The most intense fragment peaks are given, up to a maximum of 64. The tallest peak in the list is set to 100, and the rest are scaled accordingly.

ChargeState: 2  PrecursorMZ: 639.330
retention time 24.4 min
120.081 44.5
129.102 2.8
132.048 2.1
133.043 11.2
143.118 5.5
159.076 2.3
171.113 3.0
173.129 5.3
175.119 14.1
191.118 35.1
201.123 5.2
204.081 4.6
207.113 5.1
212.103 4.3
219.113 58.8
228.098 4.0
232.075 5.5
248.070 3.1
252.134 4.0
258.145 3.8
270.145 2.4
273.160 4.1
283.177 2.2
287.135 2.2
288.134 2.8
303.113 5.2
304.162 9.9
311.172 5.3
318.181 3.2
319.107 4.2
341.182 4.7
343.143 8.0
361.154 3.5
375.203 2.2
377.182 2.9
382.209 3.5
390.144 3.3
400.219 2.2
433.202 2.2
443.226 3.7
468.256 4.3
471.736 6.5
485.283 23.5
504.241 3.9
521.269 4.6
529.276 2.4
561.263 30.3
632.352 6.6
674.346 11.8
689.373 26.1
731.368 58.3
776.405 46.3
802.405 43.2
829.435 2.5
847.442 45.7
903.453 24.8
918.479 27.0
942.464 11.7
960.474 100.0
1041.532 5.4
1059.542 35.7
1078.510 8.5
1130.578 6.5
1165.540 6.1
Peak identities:
175.119 → y1
304.162 → y2
433.202 → y3
504.241 → y4
561.263 → y5
674.346 → y6
731.368 → y7
802.405 → y8
903.453 → y9
960.474 → y10
1059.542 → y11
1130.578 → y12
219.113 → b2
318.181 → b3
375.203 → b4
287.135 → y2-NH3
443.226 → y9-H2O(2+)
942.464 → y10-H2O
471.736 → y10-H2O(2+)
1041.532 → y11-H2O
521.269 → y11-H2O(2+)
529.276 → b6-H2O
191.118 → a2
143.118 → int(AV-CO)
159.076 → int(GT)
171.113 → int(AV)
258.145 → int(VGT)
120.081 → imm F
Suggested sequence: FAVGTAGLGAEER (prob. 0.99)
Matched intensity: 63% | Observed mass: 1276.645 Da | Order not shown by the fragments: none

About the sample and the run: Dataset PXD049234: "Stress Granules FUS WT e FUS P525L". Sample from Homo sapiens. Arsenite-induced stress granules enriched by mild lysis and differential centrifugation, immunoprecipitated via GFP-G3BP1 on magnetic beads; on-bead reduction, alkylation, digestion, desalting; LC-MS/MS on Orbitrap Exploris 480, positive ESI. Sample details: material: stress granule immunoprecipitate; genotype: FUS P525L; treatment: anti-GFP pull-down (GFP-G3BP1); stress: sodium arsenite 0.5 mM. The peptides result from digestion with trypsin. Data were collected with HCD fragmentation on Orbitrap Exploris 480.